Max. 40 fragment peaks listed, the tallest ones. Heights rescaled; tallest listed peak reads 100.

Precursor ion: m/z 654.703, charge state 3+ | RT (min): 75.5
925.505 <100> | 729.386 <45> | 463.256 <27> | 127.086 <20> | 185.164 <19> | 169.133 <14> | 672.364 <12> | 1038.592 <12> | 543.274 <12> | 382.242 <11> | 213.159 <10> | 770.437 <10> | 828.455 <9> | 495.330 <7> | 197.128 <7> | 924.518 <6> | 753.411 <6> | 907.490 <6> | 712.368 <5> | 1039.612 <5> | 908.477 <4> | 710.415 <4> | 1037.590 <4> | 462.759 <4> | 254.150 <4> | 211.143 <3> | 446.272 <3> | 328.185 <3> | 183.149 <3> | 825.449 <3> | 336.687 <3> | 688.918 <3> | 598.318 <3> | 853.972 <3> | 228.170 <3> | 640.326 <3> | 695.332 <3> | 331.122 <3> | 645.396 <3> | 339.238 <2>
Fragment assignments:
* 446.272 = y4
* 672.364 = y6 +PE
* 336.687 = y6²⁺
* 729.386 = y7 +G
* 828.455 = y8 +V
* 925.505 = y9 +P
* 463.256 = y9²⁺
* 1038.592 = y10 +I
* 710.415 = y13²⁺ +PIK[Carbamyl]
* 213.159 = b2 +VL
* 328.185 = b3 +D
* 543.274 = b6 +SGA
* 640.326 = b7 +P
* 753.411 = b8 +I
* 924.518 = b9 +K[Carbamyl]
* 462.759 = b9²⁺
* 1037.590 = b10 +I
* 712.368 = y7-NH3
* 908.477 = y9-NH3
* 907.490 = b9-NH3
* 185.164 = a2
* 169.133 = int. PV-CO
* 183.149 = int. PI-CO
* 197.128 = int. PV
* 211.143 = int. PI
* 254.150 = int. PVG
* 331.122 = int. DSGA
* 382.242 = int. PIK[Carbamyl]
* 495.330 = int. PIK[Carbamyl]I
Likeliest peptide: VLDSGAPIK[Carbamyl]IPVGPETLGR - fairly high, 90%
Modified residues: carbamylation on K9; Chemical formula: C87H148N24O27; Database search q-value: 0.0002; From protein: ATP synthase F(1) complex subunit beta, mitochondrial (ATP5F1B, P06576); Position in protein: 125-143; Measured neutral mass: 1961.087 Da

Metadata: Material from Homo sapiens was analysed. Sample details: material: colon biopsy tissue; clinical group: severe ulcerative colitis; treatment: none (no infliximab history). Digest: trypsin. Fragment spectra were generated by HCD and measured on Orbitrap Exploris 480.